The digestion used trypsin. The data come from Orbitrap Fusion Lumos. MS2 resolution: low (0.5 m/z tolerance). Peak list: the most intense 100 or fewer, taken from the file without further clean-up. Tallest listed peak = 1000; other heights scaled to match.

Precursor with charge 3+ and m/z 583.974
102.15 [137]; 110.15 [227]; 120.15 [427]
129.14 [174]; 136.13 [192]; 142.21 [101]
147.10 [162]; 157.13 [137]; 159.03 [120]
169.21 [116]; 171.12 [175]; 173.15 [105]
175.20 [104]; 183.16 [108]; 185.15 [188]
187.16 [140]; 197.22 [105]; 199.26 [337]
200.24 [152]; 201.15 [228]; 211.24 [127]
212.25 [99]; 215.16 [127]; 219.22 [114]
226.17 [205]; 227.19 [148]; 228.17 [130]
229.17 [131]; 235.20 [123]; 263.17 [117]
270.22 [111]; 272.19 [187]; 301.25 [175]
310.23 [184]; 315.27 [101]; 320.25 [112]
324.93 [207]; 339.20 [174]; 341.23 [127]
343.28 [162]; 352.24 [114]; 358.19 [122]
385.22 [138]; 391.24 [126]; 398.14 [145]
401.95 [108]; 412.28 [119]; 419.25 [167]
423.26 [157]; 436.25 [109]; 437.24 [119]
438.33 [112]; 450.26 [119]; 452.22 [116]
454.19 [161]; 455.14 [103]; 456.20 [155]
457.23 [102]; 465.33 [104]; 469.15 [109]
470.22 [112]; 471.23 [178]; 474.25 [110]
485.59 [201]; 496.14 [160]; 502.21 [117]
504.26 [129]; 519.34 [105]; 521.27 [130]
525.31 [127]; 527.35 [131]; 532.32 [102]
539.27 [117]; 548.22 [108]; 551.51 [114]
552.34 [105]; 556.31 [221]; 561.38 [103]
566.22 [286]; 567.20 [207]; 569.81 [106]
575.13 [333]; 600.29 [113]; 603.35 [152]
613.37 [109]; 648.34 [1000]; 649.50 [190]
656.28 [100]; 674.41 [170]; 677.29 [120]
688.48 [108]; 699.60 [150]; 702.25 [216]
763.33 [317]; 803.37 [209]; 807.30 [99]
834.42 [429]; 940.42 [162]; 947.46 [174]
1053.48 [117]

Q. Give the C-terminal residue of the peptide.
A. Lysine, written K.

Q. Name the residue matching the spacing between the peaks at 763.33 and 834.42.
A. The peaks are 71.09 apart, matching alanine (A) with residue mass 71.04.

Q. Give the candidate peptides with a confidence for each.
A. FDGVLAAELADPQLYK
Match confidence: 99%
Other candidates: none found

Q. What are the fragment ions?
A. 120.15 imm. F, 136.13 imm. Y, 147.10 y1+, 263.17 b2+, 310.23 y2+, 419.25 b4+, 423.26 y3+, 474.25 y8++, 532.32 b5+, 600.29 b12++, 603.35 b6+, 648.34 y5+, 649.50 y5+ isotope, 656.28 b7-H2O+, 674.41 b7+, 763.33 y6+, 803.37 b8+, 834.42 y7+, 947.46 y8+

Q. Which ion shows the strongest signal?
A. The peak at m/z 648.34 is assigned to y5+, which represents the last 5 residues (PQLYK), charge 1+.

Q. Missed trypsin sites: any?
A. Missed sites: 0.